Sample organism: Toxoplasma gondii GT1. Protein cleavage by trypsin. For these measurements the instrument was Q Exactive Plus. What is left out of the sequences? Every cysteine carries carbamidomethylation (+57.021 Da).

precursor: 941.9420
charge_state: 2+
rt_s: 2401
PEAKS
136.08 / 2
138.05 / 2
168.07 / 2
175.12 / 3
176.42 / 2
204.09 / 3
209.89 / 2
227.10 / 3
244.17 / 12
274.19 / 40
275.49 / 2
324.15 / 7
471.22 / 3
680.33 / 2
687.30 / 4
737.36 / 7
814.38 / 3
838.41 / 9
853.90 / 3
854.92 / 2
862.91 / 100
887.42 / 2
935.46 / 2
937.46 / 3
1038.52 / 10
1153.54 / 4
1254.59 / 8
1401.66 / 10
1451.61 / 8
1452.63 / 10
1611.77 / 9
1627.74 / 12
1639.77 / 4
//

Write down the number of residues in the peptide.
It contains 17 residues.

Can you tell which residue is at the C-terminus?
The residue is arginine (R).

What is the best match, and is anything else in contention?
SAPPEFTDTVTGQYDVR
Certainty: near certain
Lower-ranked matches: none

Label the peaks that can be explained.
* 136.08 = imm Y
* 175.12 = y1
* 227.10 = int PE
* 274.19 = y2
* 324.15 = int PPE
* 471.22 = int PPEF
* 680.33 = y5
* 687.30 = int PPEFTD
* 737.36 = y6
* 814.38 = y14^2+
* 838.41 = y7
* 853.90 = y15-H2O^2+
* 862.91 = y15^2+
* 937.46 = y8
* 1038.52 = y9
* 1153.54 = y10
* 1254.59 = y11
* 1401.66 = y12
* 1627.74 = y14

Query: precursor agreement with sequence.
We calculate m/z 941.9445, so the error is -2.7 ppm.

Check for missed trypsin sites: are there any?
There are none.

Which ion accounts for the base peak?
At m/z 862.91 the ion is y15^2+, which denotes the last 15 residues (PPEFTDTVTGQYDVR), charge 2+.